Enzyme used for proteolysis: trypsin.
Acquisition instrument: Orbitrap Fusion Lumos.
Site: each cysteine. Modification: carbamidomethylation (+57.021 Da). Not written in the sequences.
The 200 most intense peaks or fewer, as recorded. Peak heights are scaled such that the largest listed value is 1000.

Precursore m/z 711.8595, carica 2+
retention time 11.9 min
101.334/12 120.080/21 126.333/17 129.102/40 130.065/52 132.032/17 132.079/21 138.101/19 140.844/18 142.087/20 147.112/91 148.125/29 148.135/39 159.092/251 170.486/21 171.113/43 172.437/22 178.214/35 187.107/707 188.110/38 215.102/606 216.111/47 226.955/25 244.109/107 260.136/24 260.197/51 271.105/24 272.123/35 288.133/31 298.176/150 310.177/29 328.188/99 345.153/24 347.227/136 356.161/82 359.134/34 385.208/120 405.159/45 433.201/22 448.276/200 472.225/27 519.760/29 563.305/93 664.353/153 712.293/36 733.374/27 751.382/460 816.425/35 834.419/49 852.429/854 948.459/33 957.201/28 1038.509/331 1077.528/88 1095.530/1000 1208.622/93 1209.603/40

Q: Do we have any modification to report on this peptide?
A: No modifications to list.

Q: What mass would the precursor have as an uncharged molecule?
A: 1421.704 Da, which is the difference m/z − 1.00728 multiplied by 2.

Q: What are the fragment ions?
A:
* 147.112 = y1 +K
* 260.197 = y2 +L
* 347.227 = y3 +S
* 448.276 = y4 +T
* 563.305 = y5 +D
* 664.353 = y6 +T
* 751.382 = y7 +S
* 852.429 = y8 +T
* 1038.509 = y9 +W
* 519.760 = y9 2+
* 1095.530 = y10 +G
* 1208.622 = y11 +I
* 215.102 = b2 +DV
* 328.188 = b3 +I
* 385.208 = b4 +G
* 129.102 = y1-H2O
* 733.374 = y7-H2O
* 834.419 = y8-H2O
* 1077.528 = y10-H2O
* 310.177 = b3-H2O
* 187.107 = a2
* 171.113 = int(IG)
* 216.111 = int(GW-CO)
* 244.109 = int(GW)
* 288.133 = int(WT)
* 345.153 = int(GWT)
* 405.159 = int(TSTD)
* 159.092 = imm W
* 188.110 = a2 isotope

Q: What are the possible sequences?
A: DVIGWTSTDTSLK (prob. 99%)

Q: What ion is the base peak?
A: m/z: 1095.530 | Ion: y10 | Description: the last 10 residues (GWTSTDTSLK), charge 1+